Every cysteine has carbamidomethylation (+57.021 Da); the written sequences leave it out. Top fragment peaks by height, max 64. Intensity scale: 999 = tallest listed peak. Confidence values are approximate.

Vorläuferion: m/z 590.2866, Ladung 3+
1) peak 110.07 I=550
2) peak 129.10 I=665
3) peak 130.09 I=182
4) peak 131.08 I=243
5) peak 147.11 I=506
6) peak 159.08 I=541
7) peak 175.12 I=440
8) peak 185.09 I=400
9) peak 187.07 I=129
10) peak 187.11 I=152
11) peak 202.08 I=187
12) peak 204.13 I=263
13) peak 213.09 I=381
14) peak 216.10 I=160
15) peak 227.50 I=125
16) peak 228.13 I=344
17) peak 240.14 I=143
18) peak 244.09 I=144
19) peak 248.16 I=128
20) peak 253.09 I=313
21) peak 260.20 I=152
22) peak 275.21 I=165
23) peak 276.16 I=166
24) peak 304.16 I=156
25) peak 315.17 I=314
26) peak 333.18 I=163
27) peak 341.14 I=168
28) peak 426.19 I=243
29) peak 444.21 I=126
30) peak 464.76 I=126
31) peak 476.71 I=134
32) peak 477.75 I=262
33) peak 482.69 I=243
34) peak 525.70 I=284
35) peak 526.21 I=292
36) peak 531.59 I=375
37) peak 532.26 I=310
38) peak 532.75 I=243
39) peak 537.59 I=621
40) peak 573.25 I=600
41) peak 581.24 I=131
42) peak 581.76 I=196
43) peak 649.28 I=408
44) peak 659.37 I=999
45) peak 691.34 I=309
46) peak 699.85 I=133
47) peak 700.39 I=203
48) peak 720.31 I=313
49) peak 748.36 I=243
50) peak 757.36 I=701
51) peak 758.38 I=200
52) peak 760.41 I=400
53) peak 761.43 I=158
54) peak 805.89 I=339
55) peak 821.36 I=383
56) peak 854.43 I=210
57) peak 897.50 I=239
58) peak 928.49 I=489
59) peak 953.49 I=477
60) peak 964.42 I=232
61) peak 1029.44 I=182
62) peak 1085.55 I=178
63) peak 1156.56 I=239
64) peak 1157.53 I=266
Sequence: ASPDQNASTHTPQSSLK - 0.99
Modified residues: none; Elemental formula: C72H117N23O29; Error: -0.4 ppm; Bonds covered: 8 of 16; Taxon: Bos taurus
Fragment matches: 110.07 imm H; 129.10 y(1)-H2O; 130.09 y(1)-NH3; 131.08 a(2); 147.11 y(1); 159.08 b(2); 228.13 a(3); 260.20 y(2); 341.14 int. PDQ; 537.59 y(15)^3; 659.37 y(6); 691.34 y(13)-NH3^2; 699.85 y(13)^2; 748.36 y(14)-H2O^2; 757.36 y(14)^2; 760.41 y(7); 805.89 y(15)^2; 1085.55 y(10)

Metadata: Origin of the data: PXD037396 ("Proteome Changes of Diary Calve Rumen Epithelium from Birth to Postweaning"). The analysed material came from Bos taurus. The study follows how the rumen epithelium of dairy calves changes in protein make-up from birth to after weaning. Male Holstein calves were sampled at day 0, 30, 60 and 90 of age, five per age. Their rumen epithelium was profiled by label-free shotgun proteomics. The sample: strain: Holstein; material: rumen epithelium. For digestion, trypsin was used. How were the spectra acquired? On Q Exactive HF, using HCD.